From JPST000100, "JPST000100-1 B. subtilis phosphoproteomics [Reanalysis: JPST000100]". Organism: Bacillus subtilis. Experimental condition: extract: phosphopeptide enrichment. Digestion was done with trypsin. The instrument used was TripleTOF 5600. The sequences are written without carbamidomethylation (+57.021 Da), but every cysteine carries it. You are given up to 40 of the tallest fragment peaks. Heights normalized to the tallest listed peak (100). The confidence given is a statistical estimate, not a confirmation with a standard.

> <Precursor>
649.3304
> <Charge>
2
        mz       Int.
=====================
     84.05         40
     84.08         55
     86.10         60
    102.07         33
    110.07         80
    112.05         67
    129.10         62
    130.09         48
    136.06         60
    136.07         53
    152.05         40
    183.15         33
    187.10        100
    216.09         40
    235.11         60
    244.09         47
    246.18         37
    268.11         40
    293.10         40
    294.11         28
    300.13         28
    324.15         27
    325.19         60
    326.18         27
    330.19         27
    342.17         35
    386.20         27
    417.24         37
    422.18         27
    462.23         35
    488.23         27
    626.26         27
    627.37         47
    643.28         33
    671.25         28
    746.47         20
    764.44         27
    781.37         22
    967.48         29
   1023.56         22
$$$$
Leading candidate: DVDGFHPLNVGK
Conf.: 90%
PTMs: none | Elemental formula: C58H88N16O18 | Intensity explained: 35% | Protein match: Bifunctional protein FolD (folD, P54382) | Residues: 118-129 | Protein's organism: Bacillus subtilis | Neutral mass: 1296.646 Da | Residues the ladder does not order: D1-F5, P7-L8, N9-K12
Peak assignments:
* 84.08 = imm. K-NH3
* 86.10 = imm. L/I
* 110.07 = imm. H
* 129.10 = y1-H2O
* 130.09 = y1-NH3
* 187.10 = a2
* 325.19 = internal PLN
* 417.24 = y4
* 627.37 = y6
* 764.44 = y7